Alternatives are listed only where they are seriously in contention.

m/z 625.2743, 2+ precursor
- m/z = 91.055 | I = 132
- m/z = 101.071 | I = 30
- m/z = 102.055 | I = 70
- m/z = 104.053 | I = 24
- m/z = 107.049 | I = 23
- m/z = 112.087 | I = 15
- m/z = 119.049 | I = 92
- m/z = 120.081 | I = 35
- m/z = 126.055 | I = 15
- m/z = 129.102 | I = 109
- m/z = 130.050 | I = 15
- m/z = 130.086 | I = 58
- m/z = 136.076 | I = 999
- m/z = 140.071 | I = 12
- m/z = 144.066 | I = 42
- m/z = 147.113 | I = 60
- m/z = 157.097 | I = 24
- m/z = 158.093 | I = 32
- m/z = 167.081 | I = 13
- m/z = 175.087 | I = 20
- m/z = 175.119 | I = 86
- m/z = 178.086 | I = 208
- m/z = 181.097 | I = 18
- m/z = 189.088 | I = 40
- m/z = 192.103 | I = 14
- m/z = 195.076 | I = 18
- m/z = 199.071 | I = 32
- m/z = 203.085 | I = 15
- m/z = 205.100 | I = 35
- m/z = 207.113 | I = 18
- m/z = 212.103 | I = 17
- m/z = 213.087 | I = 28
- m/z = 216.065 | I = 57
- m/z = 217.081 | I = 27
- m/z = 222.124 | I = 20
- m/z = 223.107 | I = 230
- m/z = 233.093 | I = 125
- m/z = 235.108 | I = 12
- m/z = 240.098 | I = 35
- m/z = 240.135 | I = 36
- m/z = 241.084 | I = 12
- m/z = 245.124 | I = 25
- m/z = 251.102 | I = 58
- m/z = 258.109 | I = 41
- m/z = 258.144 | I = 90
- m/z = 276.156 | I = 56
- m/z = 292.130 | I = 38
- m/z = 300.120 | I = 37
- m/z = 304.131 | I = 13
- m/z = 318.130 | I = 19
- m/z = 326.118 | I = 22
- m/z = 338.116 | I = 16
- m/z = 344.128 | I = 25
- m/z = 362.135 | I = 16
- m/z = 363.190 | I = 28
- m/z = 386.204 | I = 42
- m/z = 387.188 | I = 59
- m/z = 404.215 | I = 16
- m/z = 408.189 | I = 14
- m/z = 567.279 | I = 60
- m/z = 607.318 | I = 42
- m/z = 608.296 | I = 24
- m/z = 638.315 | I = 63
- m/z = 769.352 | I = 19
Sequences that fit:
* YSETMAYQEK | 99%
Mods: none
Formula: C54H80N12O20S
Theoretical neutral mass: 1248.5333 Da
Backbone bonds with an ion: 7 of 9
From protein: Uncharacterized protein (BG04_3483, A0A0B6A869)
Species: Priestia megaterium
Residues whose order the peaks leave open: Y1-S2, E3-T4
Ion assignments: Imm-Y (136.076), a2 (223.107), b2-H2O (233.093), y1-H2O (129.102), y2-H2O (258.144), Imm-E (102.055), y5 (638.315), y4 (567.279), y1 (147.113), y3-NH3 (387.188), b2 (251.102), y1-NH3 (130.086), y2 (276.156), y3-H2O (386.204), int QE (258.109), int SE-CO (189.088), int YQ (292.130), int SET-H2O (300.120), int QE-H2O (240.098), int SE-H2O (199.071), Imm-Q (101.071), int SE (217.081), Imm-M (104.053), int SET (318.130), y6 (769.352), int AY-CO (207.113), b3-H2O (362.135), y3 (404.215), int MA (203.085), int TMA (304.131), int AY (235.108)

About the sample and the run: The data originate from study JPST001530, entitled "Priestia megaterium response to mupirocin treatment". Organism of origin: Priestia megaterium NBRC 15308 = ATCC 14581. Recorded for this sample: strain: NBRC 15308 (ATCC 14581). For digestion, trypsin was used. Note that the instrument was Q Exactive.